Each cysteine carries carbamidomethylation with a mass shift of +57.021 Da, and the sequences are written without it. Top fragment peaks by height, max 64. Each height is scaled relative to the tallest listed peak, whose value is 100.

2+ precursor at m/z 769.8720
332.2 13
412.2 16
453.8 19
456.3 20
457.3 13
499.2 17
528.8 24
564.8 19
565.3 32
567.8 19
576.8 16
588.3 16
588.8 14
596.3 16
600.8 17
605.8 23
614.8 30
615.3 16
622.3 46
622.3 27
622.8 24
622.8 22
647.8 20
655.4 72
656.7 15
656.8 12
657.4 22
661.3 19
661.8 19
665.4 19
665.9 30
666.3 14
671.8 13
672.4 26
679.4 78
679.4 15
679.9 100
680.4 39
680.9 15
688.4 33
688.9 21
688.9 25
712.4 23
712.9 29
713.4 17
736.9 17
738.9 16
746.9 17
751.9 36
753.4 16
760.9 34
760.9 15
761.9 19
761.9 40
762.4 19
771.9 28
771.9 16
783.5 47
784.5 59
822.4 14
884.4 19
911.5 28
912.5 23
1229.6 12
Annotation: {"412.2": "y3 +TEY", "499.2": "y4 +S", "884.4": "y7 +KQE", "712.4": "y12 2+", "456.3": "b4", "655.4": "b6 +QA", "783.5": "b7 +K", "911.5": "b8 +Q", "679.4": "b12 2+", "760.9": "p-H2O 2+"}
Top candidate: DALRQAKQESTEY (prob. 99%)
Modifications: none
Matched intensity: 22%
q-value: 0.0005
Specificity: one end was not made by the enzyme

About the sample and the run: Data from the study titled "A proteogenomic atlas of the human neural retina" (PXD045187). The sample was prepared from Homo sapiens. Sample details: material: neural retina; clinical group: healthy (no visual impairment). Peptides were produced with chymotrypsin as the protease. MS/MS acquired on timsTOF Pro 2. The fragment scans are low resolution (about ±0.5 m/z).